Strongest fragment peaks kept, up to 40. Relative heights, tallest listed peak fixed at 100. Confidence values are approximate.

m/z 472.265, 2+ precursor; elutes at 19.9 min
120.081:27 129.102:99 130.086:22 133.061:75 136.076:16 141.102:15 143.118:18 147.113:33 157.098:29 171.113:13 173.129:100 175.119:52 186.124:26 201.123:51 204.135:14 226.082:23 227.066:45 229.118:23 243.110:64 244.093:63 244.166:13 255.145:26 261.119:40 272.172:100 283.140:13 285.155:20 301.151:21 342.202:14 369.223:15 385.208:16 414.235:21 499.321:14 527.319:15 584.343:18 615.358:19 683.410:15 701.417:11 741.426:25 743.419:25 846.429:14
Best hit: GKDLIGVQN
Match probability: 0.99
Could also be: none
Modifications: none; Elemental formula: C40H70N12O14; Calculated monoisotopic mass: 942.5134 Da; Cleavage: one end was not made by the enzyme
Assignments:
| m/z | ion |
|---|---|
| 133.061 | y1 |
| 261.119 | y2 |
| 186.124 | b2 |
| 301.151 | b3 |
| 414.235 | b4 |
| 527.319 | b5 |
| 584.343 | b6 |
| 683.410 | b7 |
| 243.110 | y2-18 |
| 244.093 | y2-17 |
| 283.140 | b3-18 |
| 499.321 | a5 |
| 285.155 | int GVQ |
| 342.202 | int DLI |

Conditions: Species: Mus musculus. Sample details: material: kidney mitochondrial membranes; genotype: Ndufs4 knockout (-/-); health: Leigh syndrome model; time: age 4-5 weeks. The protease here was trypsin. Instrument: Q Exactive HF; fragmentation: HCD.